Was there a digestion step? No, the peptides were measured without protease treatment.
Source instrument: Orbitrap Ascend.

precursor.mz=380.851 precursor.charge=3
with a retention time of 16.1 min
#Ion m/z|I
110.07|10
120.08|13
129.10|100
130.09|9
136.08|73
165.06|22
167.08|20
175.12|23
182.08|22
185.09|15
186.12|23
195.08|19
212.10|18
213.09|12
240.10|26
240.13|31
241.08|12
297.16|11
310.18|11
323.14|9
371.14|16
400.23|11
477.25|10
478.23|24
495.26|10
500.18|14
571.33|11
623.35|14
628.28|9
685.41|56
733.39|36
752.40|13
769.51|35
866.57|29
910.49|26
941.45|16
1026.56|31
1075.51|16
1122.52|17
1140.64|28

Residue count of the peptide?
Number of residues: 9.

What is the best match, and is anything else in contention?
QEMEKQGKY, almost certain, 99%

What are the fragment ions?
182.08: y(1)+ +Y, 310.18: y(2)+ +K, 495.26: y(4)+ +QG, 623.35: y(5)+ +K, 752.40: y(6)+ +E, 477.25: y(4)-H2O+, 478.23: y(4)-NH3+, 240.10: b(2)-H2O+, 241.08: b(2)-NH3+, 371.14: b(3)-H2O+, 500.18: b(4)-H2O+, 628.28: b(5)-H2O+, 941.45: b(8)-H2O+, 136.08: Imm-Y